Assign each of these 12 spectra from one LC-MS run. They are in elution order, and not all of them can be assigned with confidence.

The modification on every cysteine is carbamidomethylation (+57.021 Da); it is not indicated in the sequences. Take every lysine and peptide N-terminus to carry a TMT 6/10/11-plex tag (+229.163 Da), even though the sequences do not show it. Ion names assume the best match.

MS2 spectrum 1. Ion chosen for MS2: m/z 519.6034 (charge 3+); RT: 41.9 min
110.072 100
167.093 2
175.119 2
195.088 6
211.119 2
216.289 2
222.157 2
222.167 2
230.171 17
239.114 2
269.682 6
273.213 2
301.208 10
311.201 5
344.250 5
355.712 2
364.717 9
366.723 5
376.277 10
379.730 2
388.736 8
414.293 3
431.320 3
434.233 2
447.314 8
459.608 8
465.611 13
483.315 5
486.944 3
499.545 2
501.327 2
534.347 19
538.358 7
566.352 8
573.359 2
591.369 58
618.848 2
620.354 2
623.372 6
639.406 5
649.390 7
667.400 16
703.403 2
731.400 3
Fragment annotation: 376.277 y_1 +K | 447.314 y_2 +A | 534.347 y_3 +S | 591.369 y_4 +G | 364.717 y_5(2+) +H | 301.208 b_1 +A | 414.293 b_2 +L | 501.327 b_3 +S | 573.359 y_4-H2O | 355.712 y_5-H2O(2+) | 483.315 b_3-H2O | 731.400 b_5-H3PO4 | 273.213 a_1 | 486.944 parent-H3PO4(3+) | 167.093 int(HG-CO) | 195.088 int(HG) | 110.072 imm H | 230.171 tag ion
Top candidate: ALSM(ox)T(ph)HGSAK - 55% or ALS(ph)M(ox)THGSAK - 45%

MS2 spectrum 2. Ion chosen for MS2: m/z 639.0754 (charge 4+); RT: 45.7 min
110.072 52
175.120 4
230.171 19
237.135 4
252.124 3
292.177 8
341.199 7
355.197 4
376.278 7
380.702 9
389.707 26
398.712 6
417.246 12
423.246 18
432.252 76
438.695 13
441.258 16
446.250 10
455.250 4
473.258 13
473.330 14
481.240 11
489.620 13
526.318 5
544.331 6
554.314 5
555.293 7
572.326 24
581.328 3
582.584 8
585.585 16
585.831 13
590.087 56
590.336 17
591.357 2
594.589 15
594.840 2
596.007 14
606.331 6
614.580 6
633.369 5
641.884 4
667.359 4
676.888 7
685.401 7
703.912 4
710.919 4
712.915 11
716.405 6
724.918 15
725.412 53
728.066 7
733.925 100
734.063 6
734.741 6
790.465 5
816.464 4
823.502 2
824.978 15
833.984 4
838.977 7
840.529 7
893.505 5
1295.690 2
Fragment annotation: 376.278 y_1 +K | 473.330 y_2 +P | 840.529 y_5 +PNR | 591.357 y_8(2+) +ANR | 641.884 y_9(2+) +T | 685.401 y_10(2+) +S | 733.925 y_11(2+) +P | 489.620 y_11(3+) | 790.465 y_12(2+) +I | 823.502 y_5-NH3 | 633.369 y_9-NH3(2+) | 676.888 y_10-NH3(2+) | 724.918 y_11-H2O(2+) | 725.412 y_11-NH3(2+) | 824.978 y_13-H3PO4(2+) | 893.505 y_14-H3PO4(2+) | 473.258 b_3-H3PO4 | 572.326 b_4-H3PO4 | 355.197 b_5-H3PO4(2+) | 438.695 b_6-H3PO4(2+) | 614.580 parent-H3PO4(4+) | 237.135 int(VH) | 110.072 imm H | 230.171 tag ion
Top candidate: SS(ph)SVHS(ph)IPSTANRPNRPK - 35% or S(ph)SSVHS(ph)IPSTANRPNRPK - 30% or SSS(ph)VHS(ph)IPSTANRPNRPK - 30%

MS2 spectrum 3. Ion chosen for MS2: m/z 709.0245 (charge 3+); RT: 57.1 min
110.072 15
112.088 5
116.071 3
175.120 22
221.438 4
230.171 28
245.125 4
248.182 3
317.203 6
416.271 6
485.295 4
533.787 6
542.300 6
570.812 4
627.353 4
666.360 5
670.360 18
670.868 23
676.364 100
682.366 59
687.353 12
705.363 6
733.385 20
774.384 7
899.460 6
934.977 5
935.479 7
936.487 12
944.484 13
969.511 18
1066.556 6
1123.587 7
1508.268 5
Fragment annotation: 175.120 y_1 +R | 733.385 y_7 | 542.300 y_10(2+) +PPR | 570.812 y_11(2+) +G | 627.353 y_12(2+) +L | 670.868 y_13(2+) +S | 317.203 b_1 +S | 416.271 b_2 +V | 245.125 y_2-NH3 | 969.511 y_9-NH3 | 533.787 y_10-NH3(2+) | 1123.587 y_11-NH3 | 485.295 b_3-H3PO4 | 687.353 b_5-H3PO4 | 774.384 b_6-H3PO4 | 944.484 b_8-H3PO4 | 676.364 parent-H3PO4(3+) | 112.088 imm R-NH3 | 230.171 tag ion
Top candidate: SVS(ph)SDSLGPPRPVSTSSR - 65% or SVSS(ph)DSLGPPRPVSTSSR - 20% or SVSSDS(ph)LGPPRPVSTSSR - 15%

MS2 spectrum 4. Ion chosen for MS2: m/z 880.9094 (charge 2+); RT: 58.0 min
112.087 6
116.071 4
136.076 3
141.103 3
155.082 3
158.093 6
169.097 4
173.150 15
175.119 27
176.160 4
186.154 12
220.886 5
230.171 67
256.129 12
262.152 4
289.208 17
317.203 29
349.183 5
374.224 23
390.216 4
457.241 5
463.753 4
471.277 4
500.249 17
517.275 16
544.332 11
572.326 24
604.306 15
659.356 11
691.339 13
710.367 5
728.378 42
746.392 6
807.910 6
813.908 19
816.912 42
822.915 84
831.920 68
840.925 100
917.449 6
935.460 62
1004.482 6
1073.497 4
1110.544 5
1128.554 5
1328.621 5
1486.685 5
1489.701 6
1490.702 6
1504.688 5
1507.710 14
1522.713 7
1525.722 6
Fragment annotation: 175.119 y_1 +R | 262.152 y_2 +S | 349.183 y_3 +S | 517.275 y_5 +PA | 604.306 y_6 +S | 691.339 y_7 +S | 935.460 y_9 +PF | 317.203 b_1 +S | 374.224 b_2 +G | 471.277 b_3 +P | 572.326 b_4 +T | 659.356 b_5 +S | 158.093 y_1-NH3 | 500.249 y_5-NH3 | 917.449 y_9-H2O | 1004.482 y_10-H3PO4 | 728.378 b_6-H3PO4 | 289.208 a_1 | 544.332 a_4 | 831.920 parent-H3PO4(2+) | 141.103 int(PA-CO) | 155.082 int(GP) | 169.097 int(PA) | 256.129 int(GPT) | 112.087 imm R-NH3 | 230.171 tag ion
Top candidate: SGPTSS(ph)PFSSPASSR - 99%

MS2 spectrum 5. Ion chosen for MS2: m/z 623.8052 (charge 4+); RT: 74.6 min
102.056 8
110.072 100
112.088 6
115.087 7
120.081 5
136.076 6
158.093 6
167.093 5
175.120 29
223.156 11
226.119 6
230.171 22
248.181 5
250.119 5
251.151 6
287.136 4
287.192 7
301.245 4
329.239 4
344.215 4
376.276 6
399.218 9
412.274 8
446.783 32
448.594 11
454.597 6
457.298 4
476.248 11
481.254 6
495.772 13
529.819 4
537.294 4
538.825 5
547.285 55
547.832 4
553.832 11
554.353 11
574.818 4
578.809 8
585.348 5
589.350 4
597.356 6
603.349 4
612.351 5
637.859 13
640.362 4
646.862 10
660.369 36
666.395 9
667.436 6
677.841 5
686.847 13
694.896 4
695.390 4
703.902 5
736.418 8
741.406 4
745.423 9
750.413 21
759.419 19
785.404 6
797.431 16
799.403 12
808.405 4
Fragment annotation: 175.120 y_1 +R | 476.248 y_4 +ATE | 547.285 y_5 +A | 660.369 y_6 +I | 797.431 y_7 +H | 399.218 y_7(2+) | 287.192 b_1 +G | 554.353 b_4 +PLG | 667.436 b_5 +L | 412.274 b_6(2+) +R | 495.772 b_7(2+) +S(ph) | 158.093 y_1-NH3 | 287.136 y_2-NH3 | 446.783 b_7-H3PO4(2+) | 538.825 b_9-H3PO4(2+) | 578.809 b_9-H2O(2+) | 603.349 b_10-H3PO4(2+) | 686.847 b_11-H3PO4(2+) | 799.403 b_13-H3PO4(2+) | 223.156 int(HI-CO) | 226.119 int(PQ) | 251.151 int(HI) | 102.056 imm E | 110.072 imm H | 112.088 imm R-NH3 | 230.171 tag ion
Top candidate: GPLGLRS(ph)PSES(ph)PQHIAATER - 90% or GPLGLRS(ph)PS(ph)ESPQHIAATER - 5%

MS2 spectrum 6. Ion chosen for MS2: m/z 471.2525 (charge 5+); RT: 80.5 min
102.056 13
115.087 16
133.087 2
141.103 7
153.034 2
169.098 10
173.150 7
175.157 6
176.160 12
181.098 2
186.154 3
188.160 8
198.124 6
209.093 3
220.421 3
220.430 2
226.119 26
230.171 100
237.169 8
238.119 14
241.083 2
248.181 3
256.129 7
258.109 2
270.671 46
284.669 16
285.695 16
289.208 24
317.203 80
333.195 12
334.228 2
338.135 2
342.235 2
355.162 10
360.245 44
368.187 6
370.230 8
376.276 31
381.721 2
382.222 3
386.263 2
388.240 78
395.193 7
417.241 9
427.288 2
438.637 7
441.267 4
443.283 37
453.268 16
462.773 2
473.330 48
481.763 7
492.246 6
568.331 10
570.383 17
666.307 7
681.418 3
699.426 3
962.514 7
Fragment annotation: 376.276 y_1 +K | 473.330 y_2 +P | 237.169 y_2(2+) | 570.383 y_3 +P | 285.695 y_3(2+) | 699.426 y_4 +E | 462.773 y_6(2+) +PQ | 317.203 b_1 +S | 388.240 b_2 +A | 666.307 b_4 +T(ph)P | 681.418 y_4-H2O | 370.230 b_2-H2O | 568.331 b_4-H3PO4 | 962.514 b_8-H3PO4 | 289.208 a_1 | 360.245 a_2 | 141.103 int(PA-CO) | 169.098 int(PA) | 198.124 int(PQ-CO) | 226.119 int(PQ) | 238.119 int(PAS-H2O) | 256.129 int(PAS) | 258.109 int(QE) | 355.162 int(PQE) | 395.193 int(PPAE) | 492.246 int(PPPAE) | 102.056 imm E | 230.171 tag ion
Top candidate: SAT(ph)PPPAEPASLPQEPPK - 98%

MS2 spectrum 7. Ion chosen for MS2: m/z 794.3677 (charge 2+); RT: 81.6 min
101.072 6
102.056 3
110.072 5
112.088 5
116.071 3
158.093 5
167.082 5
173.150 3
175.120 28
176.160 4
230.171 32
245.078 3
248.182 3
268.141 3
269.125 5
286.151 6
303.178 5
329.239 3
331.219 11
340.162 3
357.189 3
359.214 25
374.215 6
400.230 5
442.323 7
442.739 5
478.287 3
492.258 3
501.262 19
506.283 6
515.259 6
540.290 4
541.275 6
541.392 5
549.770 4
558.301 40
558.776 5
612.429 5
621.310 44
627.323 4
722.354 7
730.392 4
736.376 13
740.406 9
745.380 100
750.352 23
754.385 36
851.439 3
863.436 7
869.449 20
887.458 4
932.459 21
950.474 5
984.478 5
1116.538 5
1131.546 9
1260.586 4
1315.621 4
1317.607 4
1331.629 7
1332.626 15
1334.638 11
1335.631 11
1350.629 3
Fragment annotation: 175.120 y_1 +R | 303.178 y_2 +Q | 374.215 y_3 +A | 558.301 y_5 +PS | 359.214 b_1 +E | 506.283 b_2 +F | 621.310 b_3 +D | 750.352 b_4 +E | 863.436 b_5 +L | 158.093 y_1-NH3 | 286.151 y_2-NH3 | 357.189 y_3-NH3 | 540.290 y_5-H2O | 541.275 y_5-NH3 | 627.323 y_6-H3PO4 | 740.406 y_7-H3PO4 | 869.449 y_8-H3PO4 | 984.478 y_9-H3PO4 | 1131.546 y_10-H3PO4 | 932.459 b_6-H3PO4 | 1116.538 b_8-H3PO4 | 331.219 a_1 | 478.287 a_2 | 722.354 a_4 | 745.380 parent-H3PO4(2+) | 245.078 int(DE) | 101.072 imm Q | 102.056 imm E | 112.088 imm R-NH3 | 230.171 tag ion
Top candidate: EFDELS(ph)PSAQR - 99%

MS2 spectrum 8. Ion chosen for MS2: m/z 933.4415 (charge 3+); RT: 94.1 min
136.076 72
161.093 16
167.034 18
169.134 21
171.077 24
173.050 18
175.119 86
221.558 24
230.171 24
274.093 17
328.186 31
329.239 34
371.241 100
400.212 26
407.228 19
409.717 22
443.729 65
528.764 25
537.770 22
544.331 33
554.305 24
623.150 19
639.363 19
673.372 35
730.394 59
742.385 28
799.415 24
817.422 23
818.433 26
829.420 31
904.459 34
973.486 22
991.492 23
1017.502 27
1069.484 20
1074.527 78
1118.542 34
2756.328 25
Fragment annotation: 175.119 y_1 +R | 371.241 y_3 +PV | 329.239 b_1 +V | 544.331 b_4 +AGS | 673.372 b_5 +E | 730.394 b_6 +G | 817.422 b_7 +S | 904.459 b_8 +S | 991.492 b_9 +S | 554.305 y_6-H3PO4 | 742.385 y_8-H3PO4 | 829.420 y_9-H3PO4 | 1017.502 y_11-H3PO4 | 1118.542 y_12-H3PO4 | 799.415 b_7-H2O | 973.486 b_9-H2O | 1074.527 b_10-H2O | 328.186 int(LVD) | 136.076 imm Y | 230.171 tag ion
Top candidate: VAGSEGSSSTLVDYTSTSSTGGS(ph)PVR - 98%

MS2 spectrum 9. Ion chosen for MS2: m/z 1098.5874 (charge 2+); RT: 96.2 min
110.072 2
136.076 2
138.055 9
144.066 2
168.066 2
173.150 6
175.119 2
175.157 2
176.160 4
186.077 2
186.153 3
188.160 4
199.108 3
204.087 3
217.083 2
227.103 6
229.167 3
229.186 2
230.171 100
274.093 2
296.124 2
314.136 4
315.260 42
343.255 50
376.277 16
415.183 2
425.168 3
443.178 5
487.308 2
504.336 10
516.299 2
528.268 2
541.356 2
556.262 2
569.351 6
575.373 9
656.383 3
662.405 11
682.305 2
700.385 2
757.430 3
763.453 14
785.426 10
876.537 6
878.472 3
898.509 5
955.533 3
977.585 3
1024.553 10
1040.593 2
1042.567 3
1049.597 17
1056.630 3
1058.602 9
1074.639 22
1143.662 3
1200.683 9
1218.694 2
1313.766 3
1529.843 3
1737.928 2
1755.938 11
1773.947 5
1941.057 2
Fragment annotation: 376.277 y_1 +K | 504.336 y_2 +Q | 575.373 y_3 +A | 662.405 y_4 +S | 763.453 y_5 +T | 876.537 y_6 +L | 977.585 y_7 +T | 1074.639 y_8 +P | 343.255 b_1 +I | 569.351 b_3 +PE | 656.383 b_4 +S | 785.426 b_5 +E | 898.509 b_6 +L | 955.533 b_7 +G | 487.308 y_2-NH3 | 1056.630 y_8-H2O | 1143.662 y_9-H3PO4 | 1200.683 y_10-H3PO4 | 1313.766 y_11-H3PO4 | 1529.843 y_13-H3PO4 | 1755.938 y_15-H3PO4 | 878.472 y_15-H3PO4(2+) | 1024.553 b_8-H3PO4 | 315.260 a_1 | 541.356 a_3 | 757.430 a_5 | 1049.597 parent-H3PO4(2+) | 199.108 int(PT) | 217.083 int(ES) | 227.103 int(PE) | 296.124 int(PES-H2O) | 314.136 int(PES) | 443.178 int(PESE) | 556.262 int(PESEL) | 230.171 tag ion
Top candidate: IPESELGS(ph)PTLTSAQK - 99%

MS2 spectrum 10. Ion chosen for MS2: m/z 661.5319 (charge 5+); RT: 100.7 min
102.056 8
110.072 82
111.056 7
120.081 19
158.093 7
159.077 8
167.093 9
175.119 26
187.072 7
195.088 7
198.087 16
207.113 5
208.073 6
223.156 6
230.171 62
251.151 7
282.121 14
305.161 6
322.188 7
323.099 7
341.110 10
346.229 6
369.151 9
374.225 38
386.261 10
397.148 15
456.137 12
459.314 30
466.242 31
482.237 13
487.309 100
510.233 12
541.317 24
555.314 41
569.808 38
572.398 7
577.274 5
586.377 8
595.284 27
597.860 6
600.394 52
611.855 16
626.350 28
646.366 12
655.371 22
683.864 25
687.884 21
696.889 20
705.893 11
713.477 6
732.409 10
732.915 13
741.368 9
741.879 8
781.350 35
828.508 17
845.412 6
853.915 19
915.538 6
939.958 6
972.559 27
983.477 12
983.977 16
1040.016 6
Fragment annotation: 175.119 y_1 +R | 322.188 y_2 +F | 466.242 y_4 +GS | 595.284 y_5 +E | 781.350 y_7 +GE | 569.808 y_8(2+) +K | 626.350 y_9(2+) +L | 683.864 y_10(2+) +D | 374.225 b_2 +GS | 487.309 b_3 +I | 600.394 b_4 +I | 713.477 b_5 +L | 828.508 b_6 +D | 915.538 b_7 +S | 972.559 b_8 +G | 555.314 b_9(2+) +H | 611.855 b_10(2+) +L | 158.093 y_1-NH3 | 305.161 y_2-NH3 | 577.274 y_5-H2O | 646.366 b_11-H3PO4(2+) | 696.889 b_12-H3PO4(2+) | 732.409 b_13-H3PO4(2+) | 346.229 a_2 | 459.314 a_3 | 572.398 a_4 | 159.077 int(AS) | 167.093 int(GH-CO) | 187.072 int(GE) | 195.088 int(GH) | 223.156 int(HL-CO) | 251.151 int(HL) | 282.121 int(SGH) | 397.148 int(DSGH) | 586.377 int(DLK) | 102.056 imm E | 110.072 imm H | 120.081 imm F | 230.171 tag ion | 732.915 b_13-H3PO4(2+) 13C
Top candidate: GSIILDSGHLS(ph)TASSSDDLKGEEGSFR - 40% or GSIILDSGHLST(ph)ASSSDDLKGEEGSFR - 35% or GSIILDSGHLSTAS(ph)SSDDLKGEEGSFR - 10% or GSIILDSGHLSTASS(ph)SDDLKGEEGSFR - 10%

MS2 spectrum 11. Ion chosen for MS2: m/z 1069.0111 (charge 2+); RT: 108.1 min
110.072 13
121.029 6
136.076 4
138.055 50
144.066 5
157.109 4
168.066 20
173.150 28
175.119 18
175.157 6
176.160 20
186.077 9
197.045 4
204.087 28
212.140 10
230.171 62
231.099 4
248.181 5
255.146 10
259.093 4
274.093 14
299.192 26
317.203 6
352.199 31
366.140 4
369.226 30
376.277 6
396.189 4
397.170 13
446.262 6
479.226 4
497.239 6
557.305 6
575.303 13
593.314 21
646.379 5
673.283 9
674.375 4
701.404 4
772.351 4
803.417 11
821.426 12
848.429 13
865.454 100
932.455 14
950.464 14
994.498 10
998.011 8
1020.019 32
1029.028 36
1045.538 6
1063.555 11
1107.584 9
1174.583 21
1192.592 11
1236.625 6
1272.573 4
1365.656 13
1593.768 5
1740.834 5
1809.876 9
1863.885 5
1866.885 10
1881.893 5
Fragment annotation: 175.119 y_1 +R | 369.226 y_3 +PP | 557.305 y_5 +ST | 865.454 y_8 +PPN | 994.498 y_9 +E | 1107.584 y_10 +I | 1236.625 y_11 +E | 1365.656 y_12 +E | 1593.768 y_14 +EV | 1740.834 y_15 +F | 397.170 b_1 +S(ph) | 673.283 b_3 +FE | 772.351 b_4 +V | 1272.573 b_8 | 157.109 y_1-H2O | 255.146 y_2-NH3 | 352.199 y_3-NH3 | 848.429 y_8-NH3 | 446.262 b_2-H3PO4 | 575.303 b_3-H3PO4 | 674.375 b_4-H3PO4 | 803.417 b_5-H3PO4 | 932.455 b_6-H3PO4 | 1045.538 b_7-H3PO4 | 1174.583 b_8-H3PO4 | 1020.019 parent-H3PO4(2+) | 231.099 int(EE-CO) | 259.093 int(EE) | 396.189 int(PPNS) | 497.239 int(PPNST) | 230.171 tag ion
Top candidate: S(ph)FEVEEIEPPNSTPPR - 99%

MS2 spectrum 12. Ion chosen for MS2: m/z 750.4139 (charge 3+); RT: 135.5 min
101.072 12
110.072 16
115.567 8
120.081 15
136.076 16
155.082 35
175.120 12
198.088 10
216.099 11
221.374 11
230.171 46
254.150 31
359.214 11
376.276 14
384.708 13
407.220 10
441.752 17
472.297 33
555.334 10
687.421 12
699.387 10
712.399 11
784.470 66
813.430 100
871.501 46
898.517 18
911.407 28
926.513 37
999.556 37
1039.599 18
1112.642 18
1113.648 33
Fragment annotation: 175.120 y_1 +R | 687.421 y_7 | 784.470 y_8 +P | 871.501 y_9 +S | 999.556 y_10 +Q | 1112.642 y_11 +L | 359.214 b_1 +E | 472.297 b_2 +L | 911.407 b_6 | 555.334 b_3-H3PO4 | 699.387 b_5-H3PO4 | 813.430 b_6-H3PO4 | 926.513 b_7-H3PO4 | 1039.599 b_8-H3PO4 | 155.082 int(PG) | 198.088 int(QS-H2O) | 216.099 int(QS) | 254.150 int(PGV) | 101.072 imm Q | 230.171 tag ion
Top candidate: ELT(ph)GSNLLLQSPGVLTAAR - 70% or ELTGS(ph)NLLLQSPGVLTAAR - 30%

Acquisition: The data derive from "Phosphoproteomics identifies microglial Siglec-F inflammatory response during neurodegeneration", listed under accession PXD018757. The analysed material came from Mus musculus. The sample: method: TMT labelled, phosphopeptide enrichment, LC-MS/MS. The enzyme used for digestion was trypsin. These are HCD spectra.